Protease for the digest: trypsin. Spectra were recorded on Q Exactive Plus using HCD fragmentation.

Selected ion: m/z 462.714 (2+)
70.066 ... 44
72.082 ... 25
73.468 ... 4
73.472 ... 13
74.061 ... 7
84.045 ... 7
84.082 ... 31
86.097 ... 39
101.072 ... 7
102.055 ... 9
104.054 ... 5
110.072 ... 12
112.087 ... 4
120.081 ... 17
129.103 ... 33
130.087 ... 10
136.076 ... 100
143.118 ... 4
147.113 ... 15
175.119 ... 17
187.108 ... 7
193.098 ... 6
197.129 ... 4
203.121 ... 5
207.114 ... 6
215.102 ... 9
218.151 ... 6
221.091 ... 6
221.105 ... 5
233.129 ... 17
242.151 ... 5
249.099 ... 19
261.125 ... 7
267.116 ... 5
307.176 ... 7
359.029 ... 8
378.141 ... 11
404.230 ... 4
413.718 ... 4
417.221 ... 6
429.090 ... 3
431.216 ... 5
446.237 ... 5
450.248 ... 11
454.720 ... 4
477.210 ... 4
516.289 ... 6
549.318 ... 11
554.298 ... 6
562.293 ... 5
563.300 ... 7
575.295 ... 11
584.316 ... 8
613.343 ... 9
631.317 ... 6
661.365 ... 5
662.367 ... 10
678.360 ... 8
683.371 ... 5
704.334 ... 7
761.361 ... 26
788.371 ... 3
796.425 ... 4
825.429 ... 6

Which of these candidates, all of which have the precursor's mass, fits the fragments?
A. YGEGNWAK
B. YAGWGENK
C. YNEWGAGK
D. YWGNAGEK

Candidate A: YGEGNWAK.

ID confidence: highly likely, 90%
Peak labels: 84.05 = immonium E-H2O | 84.08 = immonium K-NH3 | 102.06 = immonium E | 129.10 = y1-H2O | 130.09 = y1-NH3 | 136.08 = immonium Y | 147.11 = y1 | 193.10 = a2 | 218.15 = y2 | 221.09 = b2 | 404.23 = y3 | 575.30 = y5 | 704.33 = y6 | 761.36 = y7